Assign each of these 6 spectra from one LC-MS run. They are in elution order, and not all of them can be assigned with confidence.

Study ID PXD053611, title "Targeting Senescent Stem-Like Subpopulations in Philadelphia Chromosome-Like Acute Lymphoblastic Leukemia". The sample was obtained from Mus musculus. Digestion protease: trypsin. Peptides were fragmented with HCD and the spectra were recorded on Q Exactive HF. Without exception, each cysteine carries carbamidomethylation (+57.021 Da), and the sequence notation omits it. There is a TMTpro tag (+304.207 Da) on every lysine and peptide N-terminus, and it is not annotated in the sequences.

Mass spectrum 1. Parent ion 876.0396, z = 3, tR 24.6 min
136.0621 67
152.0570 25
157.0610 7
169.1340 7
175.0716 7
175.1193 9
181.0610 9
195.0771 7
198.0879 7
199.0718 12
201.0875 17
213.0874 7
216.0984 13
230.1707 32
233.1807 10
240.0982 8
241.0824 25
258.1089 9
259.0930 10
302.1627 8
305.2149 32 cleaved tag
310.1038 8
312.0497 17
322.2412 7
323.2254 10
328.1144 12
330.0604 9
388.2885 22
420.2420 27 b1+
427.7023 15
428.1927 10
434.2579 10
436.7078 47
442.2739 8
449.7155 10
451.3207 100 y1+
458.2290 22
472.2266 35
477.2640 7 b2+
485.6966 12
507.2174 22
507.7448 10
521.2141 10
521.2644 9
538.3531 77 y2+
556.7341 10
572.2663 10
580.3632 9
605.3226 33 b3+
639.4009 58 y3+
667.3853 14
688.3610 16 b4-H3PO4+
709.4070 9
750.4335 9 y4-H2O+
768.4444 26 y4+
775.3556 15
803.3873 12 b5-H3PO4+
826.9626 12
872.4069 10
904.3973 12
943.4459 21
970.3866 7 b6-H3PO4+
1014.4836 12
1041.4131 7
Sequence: DGQT[Phospho]DS[Phospho]AAEESSSQETSK as its M+1 isotope [tentative, 60%]; else DGQT[Phospho]DS[Phospho]AAEESSSQ[Deamidated]ETSK [tentative, 40%]
Deamidation and a 13C precursor both add about 1 Da.
Neutral mass: 2625.097 Da (M+1 peak)

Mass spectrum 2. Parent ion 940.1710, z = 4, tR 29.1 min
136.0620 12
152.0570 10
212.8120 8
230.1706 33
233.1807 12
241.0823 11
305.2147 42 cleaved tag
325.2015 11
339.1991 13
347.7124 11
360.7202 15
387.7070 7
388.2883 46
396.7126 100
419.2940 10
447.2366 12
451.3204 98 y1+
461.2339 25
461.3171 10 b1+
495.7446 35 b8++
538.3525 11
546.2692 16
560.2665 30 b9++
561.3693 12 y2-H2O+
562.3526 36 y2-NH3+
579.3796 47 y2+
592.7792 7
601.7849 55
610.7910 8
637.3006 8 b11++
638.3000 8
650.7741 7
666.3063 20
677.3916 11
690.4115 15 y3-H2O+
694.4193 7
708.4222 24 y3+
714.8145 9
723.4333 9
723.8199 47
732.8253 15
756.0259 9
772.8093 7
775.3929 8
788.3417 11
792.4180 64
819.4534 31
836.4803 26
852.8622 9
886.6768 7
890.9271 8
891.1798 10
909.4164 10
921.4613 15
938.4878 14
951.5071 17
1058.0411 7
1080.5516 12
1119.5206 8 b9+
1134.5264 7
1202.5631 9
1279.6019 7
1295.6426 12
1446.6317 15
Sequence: RGGGGGDEEPGEY[Phospho]QHIQTES[Phospho]PESADEQK as its M+2 isotope [speculative, 25%]; else RGGGGGDEEPGEYQHIQTES[Phospho]PES[Phospho]ADEQK as its M+2 isotope [speculative, 20%]; else RGGGGGDEEPGEYQHIQT[Phospho]ES[Phospho]PESADEQK as its M+2 isotope [speculative, 20%]; else RGGGGGDEEPGEY[Phospho]QHIQTESPES[Phospho]ADEQK as its M+2 isotope [speculative, 10%]
Localization is not certain.
Neutral mass: 3756.655 Da (M+2 peak)

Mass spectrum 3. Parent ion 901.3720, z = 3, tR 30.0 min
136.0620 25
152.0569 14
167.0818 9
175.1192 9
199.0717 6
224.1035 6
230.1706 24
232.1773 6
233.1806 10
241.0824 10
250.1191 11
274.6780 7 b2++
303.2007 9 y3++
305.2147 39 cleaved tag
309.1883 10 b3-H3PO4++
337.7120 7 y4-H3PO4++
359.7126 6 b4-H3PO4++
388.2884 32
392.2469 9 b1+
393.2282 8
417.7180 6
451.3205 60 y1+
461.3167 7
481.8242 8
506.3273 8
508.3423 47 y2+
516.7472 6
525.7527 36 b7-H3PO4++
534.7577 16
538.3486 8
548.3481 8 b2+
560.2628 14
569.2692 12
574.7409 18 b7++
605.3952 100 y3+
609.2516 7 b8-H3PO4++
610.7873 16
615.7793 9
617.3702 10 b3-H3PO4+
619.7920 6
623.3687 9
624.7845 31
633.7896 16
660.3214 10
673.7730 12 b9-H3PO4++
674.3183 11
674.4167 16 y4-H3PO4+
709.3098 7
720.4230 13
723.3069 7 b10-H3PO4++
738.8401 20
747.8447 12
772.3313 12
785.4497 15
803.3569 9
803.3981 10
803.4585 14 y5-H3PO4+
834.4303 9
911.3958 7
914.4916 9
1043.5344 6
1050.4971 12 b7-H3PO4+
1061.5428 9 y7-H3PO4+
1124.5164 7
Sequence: SRS[Phospho]TCGDS[Phospho]EVEEES[Phospho]PGK [good, 95%]
Chemical formula: C87[13C]14H169N24[15N]4O49P3S | Monoisotopic mass: 2701.0878 Da | Mass error: +2.4 ppm | Share of listed intensity explained: 47% | Backbone bonds with an ion: 6 of 16 | Neutral mass: 2701.094 Da

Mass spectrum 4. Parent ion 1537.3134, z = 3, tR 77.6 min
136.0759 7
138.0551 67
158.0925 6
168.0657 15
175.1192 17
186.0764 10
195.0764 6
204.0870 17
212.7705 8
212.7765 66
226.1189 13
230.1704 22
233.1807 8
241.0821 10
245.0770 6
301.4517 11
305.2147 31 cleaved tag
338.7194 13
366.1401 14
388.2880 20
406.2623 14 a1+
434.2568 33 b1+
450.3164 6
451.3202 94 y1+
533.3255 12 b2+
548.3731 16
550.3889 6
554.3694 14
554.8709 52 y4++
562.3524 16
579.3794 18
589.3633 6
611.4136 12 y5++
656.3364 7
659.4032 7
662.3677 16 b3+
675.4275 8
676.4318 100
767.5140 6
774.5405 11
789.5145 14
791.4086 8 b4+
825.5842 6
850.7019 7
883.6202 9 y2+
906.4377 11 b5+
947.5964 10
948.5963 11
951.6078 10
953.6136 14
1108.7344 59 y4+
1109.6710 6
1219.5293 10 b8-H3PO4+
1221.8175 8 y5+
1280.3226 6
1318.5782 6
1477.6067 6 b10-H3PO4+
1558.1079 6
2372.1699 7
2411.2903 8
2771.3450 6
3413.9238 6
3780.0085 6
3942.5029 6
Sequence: EVEEDS[Phospho]EDEEM[Oxidation]S[Phospho]EDEDDS[Phospho]SGEEEVVIPQKK [tentative, 40%]; else EVEEDS[Phospho]EDEEM[Oxidation]S[Phospho]EDEDDSS[Phospho]GEEEVVIPQKK [speculative, 25%]; else EVEEDS[Phospho]EDEEM[Oxidation]SEDEDDS[Phospho]S[Phospho]GEEEVVIPQKK [speculative, 20%]
Localization is not certain.
Neutral mass: 4608.918 Da

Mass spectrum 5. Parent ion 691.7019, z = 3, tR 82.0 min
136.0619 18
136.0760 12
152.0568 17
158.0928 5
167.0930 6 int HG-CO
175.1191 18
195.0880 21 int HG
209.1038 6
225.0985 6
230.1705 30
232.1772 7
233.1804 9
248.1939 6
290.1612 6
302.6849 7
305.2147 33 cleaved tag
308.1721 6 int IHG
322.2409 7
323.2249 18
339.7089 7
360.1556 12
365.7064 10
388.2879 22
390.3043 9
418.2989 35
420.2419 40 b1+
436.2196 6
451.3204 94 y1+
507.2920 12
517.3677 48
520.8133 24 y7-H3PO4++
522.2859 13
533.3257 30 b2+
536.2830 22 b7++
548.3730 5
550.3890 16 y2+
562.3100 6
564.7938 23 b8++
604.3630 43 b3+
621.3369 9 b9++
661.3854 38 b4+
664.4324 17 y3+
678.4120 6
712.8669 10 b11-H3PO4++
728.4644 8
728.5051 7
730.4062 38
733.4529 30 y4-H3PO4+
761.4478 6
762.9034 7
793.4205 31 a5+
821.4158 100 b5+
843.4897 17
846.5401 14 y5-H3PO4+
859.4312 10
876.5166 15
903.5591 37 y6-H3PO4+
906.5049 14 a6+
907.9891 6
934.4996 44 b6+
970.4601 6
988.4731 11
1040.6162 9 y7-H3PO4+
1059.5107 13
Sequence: DLAGCIHGLS[Phospho]NVK as its M+1 isotope [firm, 99%]
Chemical formula: C74[13C]14H149N20[15N]4O28PS | Monoisotopic mass: 2071.0783 Da | Share of listed intensity explained: 58% | Backbone bonds with an ion: 12 of 12 | Neutral mass: 2072.084 Da (M+1 peak)

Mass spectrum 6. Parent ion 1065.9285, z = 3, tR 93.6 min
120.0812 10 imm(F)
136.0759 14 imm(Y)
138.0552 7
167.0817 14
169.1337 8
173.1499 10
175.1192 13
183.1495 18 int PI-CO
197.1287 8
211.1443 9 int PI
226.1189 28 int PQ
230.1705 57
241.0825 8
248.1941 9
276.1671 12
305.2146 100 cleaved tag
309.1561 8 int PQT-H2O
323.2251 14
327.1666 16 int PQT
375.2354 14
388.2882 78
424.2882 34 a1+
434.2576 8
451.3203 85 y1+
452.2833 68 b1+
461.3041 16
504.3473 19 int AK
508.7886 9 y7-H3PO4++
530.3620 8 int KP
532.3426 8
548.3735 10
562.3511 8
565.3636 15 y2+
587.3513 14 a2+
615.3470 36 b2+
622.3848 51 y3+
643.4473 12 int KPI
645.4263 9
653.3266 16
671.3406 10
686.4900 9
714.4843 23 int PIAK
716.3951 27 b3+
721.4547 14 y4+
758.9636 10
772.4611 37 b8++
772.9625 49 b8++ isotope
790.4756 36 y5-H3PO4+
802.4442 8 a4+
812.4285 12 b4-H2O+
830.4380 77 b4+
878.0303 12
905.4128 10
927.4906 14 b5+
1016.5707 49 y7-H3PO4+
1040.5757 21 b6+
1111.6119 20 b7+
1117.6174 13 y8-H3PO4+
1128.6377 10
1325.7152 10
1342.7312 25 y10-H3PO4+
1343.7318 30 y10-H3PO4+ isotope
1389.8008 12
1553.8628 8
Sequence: FYTNPIAKPIPQTPES[Phospho]VGNK as its M+2 isotope [firm, 99%]
Chemical formula: C125[13C]21H233N28[15N]6O42P | Monoisotopic mass: 3192.7406 Da | Share of listed intensity explained: 71% | Backbone bonds with an ion: 12 of 19 | Neutral mass: 3194.764 Da (M+2 peak)